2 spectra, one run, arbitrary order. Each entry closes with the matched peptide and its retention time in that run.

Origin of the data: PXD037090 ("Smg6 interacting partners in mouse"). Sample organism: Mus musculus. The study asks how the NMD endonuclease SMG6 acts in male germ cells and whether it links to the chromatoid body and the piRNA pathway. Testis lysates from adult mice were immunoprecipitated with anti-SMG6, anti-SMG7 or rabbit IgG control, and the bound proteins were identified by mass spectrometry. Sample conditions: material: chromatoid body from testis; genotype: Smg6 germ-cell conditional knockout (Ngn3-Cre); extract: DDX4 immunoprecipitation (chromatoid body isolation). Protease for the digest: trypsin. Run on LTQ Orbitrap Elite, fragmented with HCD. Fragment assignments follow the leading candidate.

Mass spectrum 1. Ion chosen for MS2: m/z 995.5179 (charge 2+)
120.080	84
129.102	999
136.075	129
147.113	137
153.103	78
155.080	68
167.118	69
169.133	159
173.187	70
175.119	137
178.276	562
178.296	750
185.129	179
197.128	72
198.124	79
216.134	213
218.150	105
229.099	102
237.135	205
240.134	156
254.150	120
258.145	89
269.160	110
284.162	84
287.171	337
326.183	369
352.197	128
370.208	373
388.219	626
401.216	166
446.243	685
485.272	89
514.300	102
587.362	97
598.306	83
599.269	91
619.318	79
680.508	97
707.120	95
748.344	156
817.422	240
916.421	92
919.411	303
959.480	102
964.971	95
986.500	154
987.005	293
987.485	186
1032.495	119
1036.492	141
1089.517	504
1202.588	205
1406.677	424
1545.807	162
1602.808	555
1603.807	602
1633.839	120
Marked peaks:
- y(1), 147.11
- y(2), 218.15
- y(4), 446.24
- y(7), 748.34
- y(9), 919.41
- y(10), 1032.50
- y(11), 1089.52
- y(12), 1202.59
- y(14), 1406.68
- y(16), 1602.81
- b(3), 287.17
- b(4), 388.22
- b(5), 485.27
- y(1)-H2O, 129.10
- b(3)-H2O, 269.16
- b(4)-H2O, 370.21
- p-H2O^2+, 986.50
- p-NH3^2+, 987.01
- internal PV-CO, 169.13
- internal PV, 197.13
- internal SK-H2O, 198.12
- internal SK, 216.13
- internal PM, 229.10
- internal PVG, 254.15
- internal PVGF, 401.22
- internal PVGFI, 514.30
- imm. F, 120.08
- y(16) isotope, 1603.81
Peptide call: ASKTPVGFIGLGNMGNPMAK, probability 0.99
RT (min): 22.8

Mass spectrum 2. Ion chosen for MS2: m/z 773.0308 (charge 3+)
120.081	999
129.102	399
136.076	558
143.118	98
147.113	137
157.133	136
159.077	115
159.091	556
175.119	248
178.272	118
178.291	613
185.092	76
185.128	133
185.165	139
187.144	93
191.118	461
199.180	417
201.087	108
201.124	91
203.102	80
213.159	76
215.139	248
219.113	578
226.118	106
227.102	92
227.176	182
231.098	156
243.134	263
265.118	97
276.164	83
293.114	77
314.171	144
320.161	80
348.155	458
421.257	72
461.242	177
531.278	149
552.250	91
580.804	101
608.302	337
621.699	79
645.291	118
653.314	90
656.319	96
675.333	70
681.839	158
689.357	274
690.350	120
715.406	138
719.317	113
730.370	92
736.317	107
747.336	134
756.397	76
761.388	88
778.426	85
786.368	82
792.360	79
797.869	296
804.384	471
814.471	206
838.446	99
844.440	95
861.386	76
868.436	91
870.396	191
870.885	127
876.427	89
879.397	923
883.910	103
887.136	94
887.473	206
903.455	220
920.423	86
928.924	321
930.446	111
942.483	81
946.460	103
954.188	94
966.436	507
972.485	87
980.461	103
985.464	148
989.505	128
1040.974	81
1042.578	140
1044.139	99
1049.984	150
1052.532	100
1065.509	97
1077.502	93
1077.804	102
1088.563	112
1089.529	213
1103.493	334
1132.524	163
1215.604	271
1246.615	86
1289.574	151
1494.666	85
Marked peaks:
- y(1), 175.12
- y(3), 421.26
- y(5), 653.31
- y(7), 879.40
- y(8), 966.44
- y(9), 1103.49
- y(9)^2+, 552.25
- y(10), 1289.57
- y(10)^2+, 645.29
- y(12)^2+, 747.34
- y(15)^2+, 928.92
- y(16)^2+, 985.46
- y(17)^2+, 1049.98
- b(2), 219.11
- b(3), 348.16
- b(4), 461.24
- y(7)-H2O, 861.39
- y(14)-NH3^2+, 870.89
- y(17)-H2O^2+, 1040.97
- a(2), 191.12
- a(3), 320.16
- internal TG, 159.08
- internal SP, 185.09
- internal LV-CO, 185.17
- internal AE, 201.09
- internal LV, 213.16
- internal EL-CO, 215.14
- internal PE, 227.10
- internal EL, 243.13
- internal YT, 265.12
- internal AEL, 314.17
- imm. F, 120.08
- imm. Y, 136.08
- imm. W, 159.09
Peptide call: FAELVYTGFWHSPECEFVR, probability 0.99
RT (min): 29.1